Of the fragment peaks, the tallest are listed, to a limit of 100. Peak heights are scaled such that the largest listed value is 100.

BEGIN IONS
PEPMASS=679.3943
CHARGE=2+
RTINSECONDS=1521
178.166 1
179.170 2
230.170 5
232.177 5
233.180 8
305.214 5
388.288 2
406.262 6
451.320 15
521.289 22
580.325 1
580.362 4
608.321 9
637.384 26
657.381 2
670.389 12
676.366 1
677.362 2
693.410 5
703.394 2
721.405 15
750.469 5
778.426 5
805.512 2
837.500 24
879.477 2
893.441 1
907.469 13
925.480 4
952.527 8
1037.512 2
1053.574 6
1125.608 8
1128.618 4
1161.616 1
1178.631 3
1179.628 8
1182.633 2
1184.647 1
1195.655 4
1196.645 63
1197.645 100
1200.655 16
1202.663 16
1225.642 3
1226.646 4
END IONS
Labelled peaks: 451.320 = y1 +K[+304.2071], 580.362 = y2 +E, 637.384 = y3 +G, 750.469 = y4 +I, 837.500 = y5 +S, 952.527 = y6 +D, 406.262 = b1 +[+304.2071]-T, 521.289 = b2 +D, 608.321 = b3 +S, 721.405 = b4 +I, 778.426 = b5 +G, 907.469 = b6 +E, 703.394 = b4-H2O, 580.325 = a3, 693.410 = a4, 879.477 = a6, 670.389 = precursor-H2O++, 305.214 = intact tag
Peptide: [+304.2071]-TDSIGEK[+304.2071]
Assignment confidence: 0.99
Mods: a TMTpro tag on the N-terminus and a TMTpro tag on K7
Molecular formula: C46[13C]14H102N10[15N]4O20
Monoisotopic mass: 1356.7746 Da
Mass error: -0.4 ppm
Bond coverage: 6 of 6
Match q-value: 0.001
Protein: Protein MON2 homolog (Mon2, Q80TL7)
Location: 1211-1217
Order not shown by the fragments: none

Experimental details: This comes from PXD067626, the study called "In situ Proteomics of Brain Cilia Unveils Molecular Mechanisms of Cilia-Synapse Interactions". Biological source: Mus musculus. Sample details: extract: streptavidin-enriched biotinylated proteins; fraction: fraction 4. Peptides were generated by digestion with trypsin. These are HCD spectra.